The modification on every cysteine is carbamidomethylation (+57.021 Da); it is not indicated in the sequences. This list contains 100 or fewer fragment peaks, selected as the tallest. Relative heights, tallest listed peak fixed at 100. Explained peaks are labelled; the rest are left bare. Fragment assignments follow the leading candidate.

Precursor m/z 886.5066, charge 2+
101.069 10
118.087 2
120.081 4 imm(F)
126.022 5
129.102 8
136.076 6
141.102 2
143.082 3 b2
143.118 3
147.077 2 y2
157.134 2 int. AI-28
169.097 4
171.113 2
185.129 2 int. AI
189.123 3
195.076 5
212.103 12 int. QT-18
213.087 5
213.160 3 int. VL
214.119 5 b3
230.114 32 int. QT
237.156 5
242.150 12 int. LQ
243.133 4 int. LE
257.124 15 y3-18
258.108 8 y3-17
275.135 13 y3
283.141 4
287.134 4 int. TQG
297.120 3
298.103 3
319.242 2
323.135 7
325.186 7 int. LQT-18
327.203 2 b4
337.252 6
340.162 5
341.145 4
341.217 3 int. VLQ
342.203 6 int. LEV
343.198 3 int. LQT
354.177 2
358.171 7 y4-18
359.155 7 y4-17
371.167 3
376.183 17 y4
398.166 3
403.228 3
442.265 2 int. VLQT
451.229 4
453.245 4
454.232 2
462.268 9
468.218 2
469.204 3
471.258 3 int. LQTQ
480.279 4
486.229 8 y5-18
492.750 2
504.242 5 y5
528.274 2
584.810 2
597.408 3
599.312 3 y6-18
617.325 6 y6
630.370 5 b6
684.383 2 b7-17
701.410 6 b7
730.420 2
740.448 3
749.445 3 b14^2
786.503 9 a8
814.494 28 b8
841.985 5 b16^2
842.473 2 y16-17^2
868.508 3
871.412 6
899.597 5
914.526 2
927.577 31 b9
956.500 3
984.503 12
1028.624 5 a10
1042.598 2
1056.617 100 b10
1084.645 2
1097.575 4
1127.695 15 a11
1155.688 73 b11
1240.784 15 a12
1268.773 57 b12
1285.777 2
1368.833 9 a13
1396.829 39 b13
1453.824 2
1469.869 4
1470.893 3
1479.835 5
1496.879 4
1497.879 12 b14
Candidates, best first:
1) AAAIFRAILEVLQTQGA [0.99]
Modifications: none
Molecular formula: C80H134N22O23
Calculated mass: 1770.9992 Da
Cleavages seen: 14 of 16
Source protein: Triokinase/FMN cyclase (Tkfc, Q8VC30)
Measured neutral mass: 1770.999 Da
Residues the ladder does not order: F5-R6

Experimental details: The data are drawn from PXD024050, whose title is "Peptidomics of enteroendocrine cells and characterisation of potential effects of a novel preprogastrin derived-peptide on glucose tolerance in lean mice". The sample analysed here came from Mus musculus. FACS-sorted cells or tissue homogenised in 6 M guanidine HCl, 80% acetonitrile precipitation, HLB µElution SPE, reduction and alkylation; nano-flow LC-MS/MS on Q Exactive Plus, data-dependent acquisition, PEAKS identification. The spectra come from peptides that were not subjected to protease digestion.